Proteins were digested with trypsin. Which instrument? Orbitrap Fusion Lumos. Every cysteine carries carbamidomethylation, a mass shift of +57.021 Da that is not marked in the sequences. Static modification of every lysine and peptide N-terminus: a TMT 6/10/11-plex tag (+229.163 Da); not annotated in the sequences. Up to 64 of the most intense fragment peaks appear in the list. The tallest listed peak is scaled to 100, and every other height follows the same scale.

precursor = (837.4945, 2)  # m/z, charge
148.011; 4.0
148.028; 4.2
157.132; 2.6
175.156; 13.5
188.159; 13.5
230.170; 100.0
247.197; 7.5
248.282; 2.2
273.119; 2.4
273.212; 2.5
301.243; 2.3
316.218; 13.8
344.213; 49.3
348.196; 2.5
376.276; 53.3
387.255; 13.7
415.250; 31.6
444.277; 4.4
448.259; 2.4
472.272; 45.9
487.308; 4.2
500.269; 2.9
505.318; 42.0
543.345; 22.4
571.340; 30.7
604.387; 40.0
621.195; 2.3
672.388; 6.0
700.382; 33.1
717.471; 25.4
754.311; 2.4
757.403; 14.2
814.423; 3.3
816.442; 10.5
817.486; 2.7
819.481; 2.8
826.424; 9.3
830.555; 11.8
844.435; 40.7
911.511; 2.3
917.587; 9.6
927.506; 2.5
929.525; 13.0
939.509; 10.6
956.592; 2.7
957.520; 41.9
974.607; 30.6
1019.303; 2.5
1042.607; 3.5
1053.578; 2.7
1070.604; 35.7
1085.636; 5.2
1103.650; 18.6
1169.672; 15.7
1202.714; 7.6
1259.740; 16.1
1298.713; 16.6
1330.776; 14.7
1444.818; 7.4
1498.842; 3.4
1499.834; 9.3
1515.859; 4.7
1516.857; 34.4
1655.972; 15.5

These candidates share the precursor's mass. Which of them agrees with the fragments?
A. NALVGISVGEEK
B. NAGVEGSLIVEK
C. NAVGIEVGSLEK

The answer is B.

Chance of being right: 0.99
Matched peaks:
- 230.170: cleaved tag
- 376.276: y1
- 344.213: b1
- 472.272: b3
- 505.318: y2
- 957.520: b8
- 844.435: b7
- 604.387: y3
- 1070.604: b9
- 700.382: b5
- 415.250: b2
- 571.340: b4
- 974.607: y7
- 717.471: y4
- 543.345: a4
- 1103.650: y8
- 1298.713: b11
- 1259.740: y10
- 1169.672: b10
- 1330.776: y11
- 757.403: b6
- 316.218: a1
- 387.255: a2
- 929.525: a8
- 830.555: y5
- 939.509: b8-H2O
- 816.442: a7
- 917.587: y6
- 826.424: b7-H2O
- 1202.714: y9
- 672.388: a5
- 1085.636: y8-H2O
- 444.277: a3
- 487.308: y2-H2O
- 1042.607: a9
- 956.592: y7-H2O
- 1053.578: b9-NH3